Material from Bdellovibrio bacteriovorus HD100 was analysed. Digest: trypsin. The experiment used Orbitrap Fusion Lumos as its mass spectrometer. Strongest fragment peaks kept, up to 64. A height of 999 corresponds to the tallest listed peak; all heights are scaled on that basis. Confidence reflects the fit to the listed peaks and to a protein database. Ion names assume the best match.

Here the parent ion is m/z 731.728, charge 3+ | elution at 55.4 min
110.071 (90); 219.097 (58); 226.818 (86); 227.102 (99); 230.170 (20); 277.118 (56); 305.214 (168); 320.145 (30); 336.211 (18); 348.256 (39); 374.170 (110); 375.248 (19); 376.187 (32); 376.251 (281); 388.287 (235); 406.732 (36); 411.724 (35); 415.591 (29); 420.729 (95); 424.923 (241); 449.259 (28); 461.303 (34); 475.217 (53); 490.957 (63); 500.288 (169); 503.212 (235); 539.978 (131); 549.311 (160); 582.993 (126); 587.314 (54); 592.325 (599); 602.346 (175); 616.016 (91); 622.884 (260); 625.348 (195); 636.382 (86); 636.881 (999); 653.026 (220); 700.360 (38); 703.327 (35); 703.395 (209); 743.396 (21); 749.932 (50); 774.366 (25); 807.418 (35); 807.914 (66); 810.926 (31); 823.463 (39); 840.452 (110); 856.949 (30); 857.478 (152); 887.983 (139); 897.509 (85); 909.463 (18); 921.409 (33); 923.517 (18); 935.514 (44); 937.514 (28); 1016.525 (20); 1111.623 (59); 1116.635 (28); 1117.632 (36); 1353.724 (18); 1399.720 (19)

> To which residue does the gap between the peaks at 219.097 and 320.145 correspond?
Observed difference: 101.048. Matching residue: threonine (T). Residue mass: 101.048.

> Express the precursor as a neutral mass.
A neutral mass of 2192.162 Da follows from (m/z − 1.00728) × 3.

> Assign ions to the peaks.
{"219.097": "y2", "320.145": "y3", "1353.724": "y9", "909.463": "y13^2", "376.251": "b1", "602.346": "b3", "703.395": "b4", "840.452": "b5", "420.729": "b5^2", "636.881": "b6^2", "749.932": "b8^2", "823.463": "b9^2", "887.983": "b10^2", "937.514": "b11^2", "411.724": "b5-H2O^2", "348.256": "a1", "374.170": "internal-PEF", "376.187": "internal-FEV", "503.212": "internal-PEFE", "703.327": "internal-PEFEVT", "897.509": "internal-PETHK[+304.2071]", "110.071": "immonium H", "305.214": "cleaved tag"}

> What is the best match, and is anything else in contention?
[+304.2071]-APETHK[+304.2071]PEFEVTAE
Match confidence: near certain, 99%

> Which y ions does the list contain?
y2, y3, y9 and y13.

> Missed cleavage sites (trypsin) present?
None were missed.

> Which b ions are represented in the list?
b1, b3, b4, b5, b6, b8, b9, b10 and b11.

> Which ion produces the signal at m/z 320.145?
m/z: 320.145 | Ion: y3 | Description: the last 3 residues (TAE), charge 1+